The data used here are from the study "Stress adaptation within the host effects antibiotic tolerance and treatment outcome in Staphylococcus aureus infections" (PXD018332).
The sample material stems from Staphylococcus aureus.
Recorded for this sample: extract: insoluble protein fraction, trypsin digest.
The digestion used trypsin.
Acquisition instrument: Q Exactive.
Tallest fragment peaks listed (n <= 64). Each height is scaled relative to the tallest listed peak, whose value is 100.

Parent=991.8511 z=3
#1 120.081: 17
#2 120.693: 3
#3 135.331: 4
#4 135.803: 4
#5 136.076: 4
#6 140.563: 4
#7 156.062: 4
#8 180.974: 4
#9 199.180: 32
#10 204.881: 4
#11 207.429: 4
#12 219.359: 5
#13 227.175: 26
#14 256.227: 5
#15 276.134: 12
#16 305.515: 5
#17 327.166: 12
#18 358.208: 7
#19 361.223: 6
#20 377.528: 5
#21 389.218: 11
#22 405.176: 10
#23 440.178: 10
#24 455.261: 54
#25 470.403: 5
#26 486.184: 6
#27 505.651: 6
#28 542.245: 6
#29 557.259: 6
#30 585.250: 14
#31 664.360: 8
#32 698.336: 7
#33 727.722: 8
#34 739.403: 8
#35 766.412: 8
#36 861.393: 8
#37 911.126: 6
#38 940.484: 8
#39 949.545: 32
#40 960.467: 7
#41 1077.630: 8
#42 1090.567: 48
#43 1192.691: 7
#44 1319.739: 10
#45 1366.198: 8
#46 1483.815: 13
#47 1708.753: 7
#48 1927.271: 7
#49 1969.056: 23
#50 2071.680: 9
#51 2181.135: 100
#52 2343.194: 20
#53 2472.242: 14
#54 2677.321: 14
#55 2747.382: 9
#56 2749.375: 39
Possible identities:
1) LIAGFEYPDSGEVIYQNKPIGNLPPNK	0.90
Theoretical neutral mass: 2972.5284 Da | Explained intensity: 48% | Cleavages seen: 10 of 26 | Neutral mass: 2972.531 Da | Residues the ladder does not order: A3-F5, P8-Y15, Q16-N17, P19-I20, G21-L23, P25-K27
Labelled peaks:
#1 120.081: 17 immonium F
#2 120.693: 3 ?
#3 135.331: 4 ?
#4 135.803: 4 ?
#5 136.076: 4 immonium Y
#6 140.563: 4 ?
#7 156.062: 4 ?
#8 180.974: 4 ?
#9 199.180: 32 a2
#10 204.881: 4 ?
#11 207.429: 4 ?
#12 219.359: 5 ?
#13 227.175: 26 b2
#14 256.227: 5 ?
#15 276.134: 12 internal AGF
#16 305.515: 5 ?
#17 327.166: 12 ?
#18 358.208: 7 y3
#19 361.223: 6 ?
#20 377.528: 5 ?
#21 389.218: 11 internal IAGF
#22 405.176: 10 internal AGFE
#23 440.178: 10 internal FEY
#24 455.261: 54 y4
#25 470.403: 5 ?
#26 486.184: 6 internal PDSGE
#27 505.651: 6 ?
#28 542.245: 6 ?
#29 557.259: 6 ?
#30 585.250: 14 internal PDSGEV
#31 664.360: 8 ?
#32 698.336: 7 ?
#33 727.722: 8 ?
#34 739.403: 8 y7
#35 766.412: 8 ?
#36 861.393: 8 ?
#37 911.126: 6 ?
#38 940.484: 8 ?
#39 949.545: 32 y9
#40 960.467: 7 ?
#41 1077.630: 8 y10
#42 1090.567: 48 y20++
#43 1192.691: 7 ?
#44 1319.739: 10 y12
#45 1366.198: 8 ?
#46 1483.815: 13 ?
#47 1708.753: 7 ?
#48 1927.271: 7 ?
#49 1969.056: 23 ?
#50 2071.680: 9 ?
#51 2181.135: 100 ?
#52 2343.194: 20 y21
#53 2472.242: 14 y22
#54 2677.321: 14 ?
#55 2747.382: 9 y25
#56 2749.375: 39 ?